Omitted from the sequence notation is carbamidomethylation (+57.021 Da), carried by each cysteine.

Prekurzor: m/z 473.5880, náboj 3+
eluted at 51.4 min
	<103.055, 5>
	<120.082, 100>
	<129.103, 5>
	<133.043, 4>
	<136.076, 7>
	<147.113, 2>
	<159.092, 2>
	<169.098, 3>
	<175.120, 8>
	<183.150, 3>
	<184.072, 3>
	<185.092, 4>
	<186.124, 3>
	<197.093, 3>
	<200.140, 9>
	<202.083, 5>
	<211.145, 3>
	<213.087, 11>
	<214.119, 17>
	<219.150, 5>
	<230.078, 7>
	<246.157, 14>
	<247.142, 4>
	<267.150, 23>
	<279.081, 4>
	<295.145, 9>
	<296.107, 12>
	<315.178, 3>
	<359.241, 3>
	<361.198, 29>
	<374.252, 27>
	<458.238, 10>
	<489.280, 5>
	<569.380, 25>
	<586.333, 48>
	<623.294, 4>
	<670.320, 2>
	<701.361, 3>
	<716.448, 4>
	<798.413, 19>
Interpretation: FFVNLPDPDARK
ID confidence: 0.99
PTMs: none
Molecular formula: C66H99N17O18
Monoisotopic mass: 1417.7354 Da
Precursor mass error: +4.8 ppm
Intensity explained: 62%
Protein: Pyruvate:ferredoxin (Flavodoxin) oxidoreductase (nifJ, A0AAE6IT83)
Location: 793-804
Order not shown by the fragments: V3-L5, A10-R11
Explained peaks:
- 120.082: imm(F)
- 586.333: y5
- 374.252: y3
- 267.150: a2
- 798.413: y7
- 214.119: internal-VN
- 213.087: internal-PD
- 295.145: b2
- 489.280: y4
- 129.103: y1-H2O
- 185.092: internal-PD-CO
- 211.145: internal-LP
- 701.361: y6
- 183.150: internal-LP-CO
- 186.124: internal-VN-CO
- 147.113: y1

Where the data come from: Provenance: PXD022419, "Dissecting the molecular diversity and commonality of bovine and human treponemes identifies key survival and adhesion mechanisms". Sample conditions: material: cell pellet. Proteins were subjected to digestion with trypsin. Spectra from Q Exactive.